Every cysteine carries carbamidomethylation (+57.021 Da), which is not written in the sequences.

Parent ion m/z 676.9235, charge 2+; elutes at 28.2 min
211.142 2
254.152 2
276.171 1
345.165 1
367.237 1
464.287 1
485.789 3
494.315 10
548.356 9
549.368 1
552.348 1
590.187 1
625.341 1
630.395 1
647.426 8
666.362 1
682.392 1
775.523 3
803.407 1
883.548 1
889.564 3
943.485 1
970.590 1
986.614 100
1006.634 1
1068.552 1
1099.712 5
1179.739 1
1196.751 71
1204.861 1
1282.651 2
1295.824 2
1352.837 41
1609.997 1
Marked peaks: b3 at 254.152 | b4 at 367.237 | b5 at 464.287 | y4 at 548.356 | int PNKVI at 552.348 | y5-NH3 at 630.395 | y5 at 647.426 | y6 at 775.523 | y7 at 889.564 | y8 at 986.614 | y9 at 1099.712 | y10-NH3 at 1179.739 | y10 at 1196.751 | y11 at 1295.824 | parent at 1352.837
Shortlist:
1. GVPIPNKVIFIR, probability 0.99
Molecular formula: C65H109N17O14 | Precursor error: -1.1 ppm | Matched intensity: 88% | Order not fixed by the main ion series: I9-R12

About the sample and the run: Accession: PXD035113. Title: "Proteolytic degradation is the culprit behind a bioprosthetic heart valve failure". Derived from Homo sapiens. Proteolytic enzyme: trypsin. Which instrument? maXis.